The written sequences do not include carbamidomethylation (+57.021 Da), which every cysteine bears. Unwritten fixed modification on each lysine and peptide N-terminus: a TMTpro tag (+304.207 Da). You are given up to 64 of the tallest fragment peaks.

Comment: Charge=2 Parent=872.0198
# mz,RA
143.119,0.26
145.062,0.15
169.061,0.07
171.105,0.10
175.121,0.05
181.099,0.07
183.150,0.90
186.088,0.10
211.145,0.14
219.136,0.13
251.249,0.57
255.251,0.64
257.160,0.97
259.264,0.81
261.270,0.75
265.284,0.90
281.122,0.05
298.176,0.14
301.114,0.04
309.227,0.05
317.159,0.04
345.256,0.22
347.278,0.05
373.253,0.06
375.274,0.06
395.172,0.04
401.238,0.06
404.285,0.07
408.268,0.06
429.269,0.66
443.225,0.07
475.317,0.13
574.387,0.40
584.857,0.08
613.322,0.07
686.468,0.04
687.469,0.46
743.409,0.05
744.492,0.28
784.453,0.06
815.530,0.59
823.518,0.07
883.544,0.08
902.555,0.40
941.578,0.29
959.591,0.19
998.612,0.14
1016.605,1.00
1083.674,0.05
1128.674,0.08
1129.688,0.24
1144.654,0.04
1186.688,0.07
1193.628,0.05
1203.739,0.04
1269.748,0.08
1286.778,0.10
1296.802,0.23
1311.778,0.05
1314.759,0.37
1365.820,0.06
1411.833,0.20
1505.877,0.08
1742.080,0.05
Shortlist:
* VAVLGASGGIGQPLSL [almost certain]
Modified residues: only the fixed ones
Molecular formula: C72[13C]7H136N18[15N]2O23
Monoisotopic mass: 1742.0263 Da
Bond coverage: 14 of 15
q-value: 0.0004
Measured neutral mass: 1742.025 Da
Termini: one end was not made by the enzyme
Residues whose order the peaks leave open: S15-L16
Fragment ions: 219.14 (y2); 298.18 (int PLS); 404.29 (b1); 429.27 (y4); 475.32 (b2); 574.39 (b3); 687.47 (b4); 744.49 (b5); 784.45 (y8); 815.53 (b6); 902.56 (b7); 941.58 (b8-H2O); 959.59 (b8); 998.61 (b9-H2O); 1016.61 (b9); 1129.69 (b10); 1186.69 (b11); 1286.78 (a12); 1314.76 (b12); 1411.83 (b13)

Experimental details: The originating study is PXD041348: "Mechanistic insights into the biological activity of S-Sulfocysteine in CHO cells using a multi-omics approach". Sample source (organism): Cricetulus griseus. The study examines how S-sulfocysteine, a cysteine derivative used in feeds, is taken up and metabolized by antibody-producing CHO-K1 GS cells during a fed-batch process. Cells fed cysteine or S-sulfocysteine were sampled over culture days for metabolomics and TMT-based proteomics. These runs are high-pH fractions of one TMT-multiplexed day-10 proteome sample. Experimental condition: run type: fraction series; strain: CHO-K1 GS; material: cells; extract: tryptic peptides, high pH reversed-phase fraction; fraction: fraction 4. Digest: trypsin. MS used: timsTOF Pro.